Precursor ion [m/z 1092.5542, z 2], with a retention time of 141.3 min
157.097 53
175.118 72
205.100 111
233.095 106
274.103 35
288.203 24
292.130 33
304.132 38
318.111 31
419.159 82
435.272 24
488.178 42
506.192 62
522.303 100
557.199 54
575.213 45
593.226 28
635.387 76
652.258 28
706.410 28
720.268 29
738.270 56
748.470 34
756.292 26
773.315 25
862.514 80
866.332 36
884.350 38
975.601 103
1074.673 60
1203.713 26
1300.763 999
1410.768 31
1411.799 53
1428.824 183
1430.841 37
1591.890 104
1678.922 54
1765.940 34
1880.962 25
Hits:
* TMADSSYQPEVLNILSFLR | 0.99
Elemental formula: C97H154N24O31S
Monoisotopic mass: 2183.0933 Da
Share of listed intensity explained: 92%
Observed mass: 2183.094 Da
Order not shown by the fragments: T1-M2
Annotated peaks: 175.118 (y1) | 288.203 (y2) | 435.272 (y3) | 522.303 (y4) | 635.387 (y5) | 748.470 (y6) | 862.514 (y7) | 975.601 (y8) | 1074.673 (y9) | 1203.713 (y10) | 1300.763 (y11) | 1428.824 (y12) | 1591.890 (y13) | 1678.922 (y14) | 1765.940 (y15) | 1880.962 (y16) | 233.095 (b2) | 304.132 (b3) | 419.159 (b4) | 506.192 (b5) | 593.226 (b6) | 756.292 (b7) | 884.350 (b8) | 1411.799 (y12-NH3) | 706.410 (y12-NH3^2) | 488.178 (b5-H2O) | 575.213 (b6-H2O) | 738.270 (b7-H2O) | 866.332 (b8-H2O) | 205.100 (a2) | 274.103 (int. ADS) | 292.130 (int. YQ) | 318.111 (int. MAD)

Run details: The study covers Homo sapiens and Mus musculus. Enzyme: trypsin. Measured on Q Exactive.